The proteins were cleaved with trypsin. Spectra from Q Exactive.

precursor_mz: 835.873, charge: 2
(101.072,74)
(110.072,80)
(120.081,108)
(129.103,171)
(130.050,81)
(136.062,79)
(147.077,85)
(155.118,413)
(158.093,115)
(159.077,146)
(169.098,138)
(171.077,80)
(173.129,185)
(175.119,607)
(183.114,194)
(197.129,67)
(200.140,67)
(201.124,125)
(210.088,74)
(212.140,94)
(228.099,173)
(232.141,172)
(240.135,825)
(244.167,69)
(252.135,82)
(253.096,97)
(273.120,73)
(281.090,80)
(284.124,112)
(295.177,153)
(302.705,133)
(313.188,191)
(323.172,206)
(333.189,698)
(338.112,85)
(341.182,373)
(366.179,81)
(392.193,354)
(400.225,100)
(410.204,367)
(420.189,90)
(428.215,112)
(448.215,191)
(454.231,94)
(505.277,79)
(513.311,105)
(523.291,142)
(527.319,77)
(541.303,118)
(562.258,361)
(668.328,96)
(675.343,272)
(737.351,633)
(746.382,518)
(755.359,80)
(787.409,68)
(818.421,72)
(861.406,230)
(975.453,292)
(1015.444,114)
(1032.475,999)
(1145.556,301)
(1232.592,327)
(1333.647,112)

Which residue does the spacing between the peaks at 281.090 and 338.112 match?
Gap 57.022: glycine (G), residue mass 57.021.

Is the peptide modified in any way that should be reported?
Yes, namely phosphorylation on S1.

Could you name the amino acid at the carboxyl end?
Residue: arginine (R).

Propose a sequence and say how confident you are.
{"S(+79.97)IGTSLGNDALNDTGR": "very strong"}

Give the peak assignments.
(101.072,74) [unknown]
(110.072,80) [unknown]
(120.081,108) [unknown]
(129.103,171) [unknown]
(130.050,81) [unknown]
(136.062,79) [unknown]
(147.077,85) [unknown]
(155.118,413) [unknown]
(158.093,115) [y1-NH3]
(159.077,146) [int GT]
(169.098,138) [unknown]
(171.077,80) [unknown]
(173.129,185) [int SL-CO]
(175.119,607) [y1]
(183.114,194) [b2-H3PO4]
(197.129,67) [unknown]
(200.140,67) [unknown]
(201.124,125) [int SL]
(210.088,74) [unknown]
(212.140,94) [unknown]
(228.099,173) [unknown]
(232.141,172) [y2]
(240.135,825) [b3-H3PO4]
(244.167,69) [unknown]
(252.135,82) [unknown]
(253.096,97) [a2]
(273.120,73) [unknown]
(281.090,80) [b2]
(284.124,112) [unknown]
(295.177,153) [unknown]
(302.705,133) [unknown]
(313.188,191) [unknown]
(323.172,206) [unknown]
(333.189,698) [y3]
(338.112,85) [b3]
(341.182,373) [b4-H3PO4]
(366.179,81) [unknown]
(392.193,354) [unknown]
(400.225,100) [unknown]
(410.204,367) [unknown]
(420.189,90) [unknown]
(428.215,112) [b5-H3PO4]
(448.215,191) [y4]
(454.231,94) [unknown]
(505.277,79) [unknown]
(513.311,105) [unknown]
(523.291,142) [unknown]
(527.319,77) [unknown]
(541.303,118) [b6-H3PO4]
(562.258,361) [y5]
(668.328,96) [unknown]
(675.343,272) [y6]
(737.351,633) [unknown]
(746.382,518) [y7]
(755.359,80) [unknown]
(787.409,68) [unknown]
(818.421,72) [unknown]
(861.406,230) [y8]
(975.453,292) [y9]
(1015.444,114) [y10-NH3]
(1032.475,999) [y10]
(1145.556,301) [y11]
(1232.592,327) [y12]
(1333.647,112) [y13]

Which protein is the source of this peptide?
RING-13 protein (crf9-1, Q7SI21), residues 205 to 220.

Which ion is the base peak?
m/z 1032.475 corresponds to y10, i.e. the last 10 residues (GNDALNDTGR), charge 1+.

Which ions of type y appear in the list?
y1, y2, y3, y4, y5, y6, y7, y8, y9, y10, y11, y12 and y13.

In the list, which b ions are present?
b2 and b3.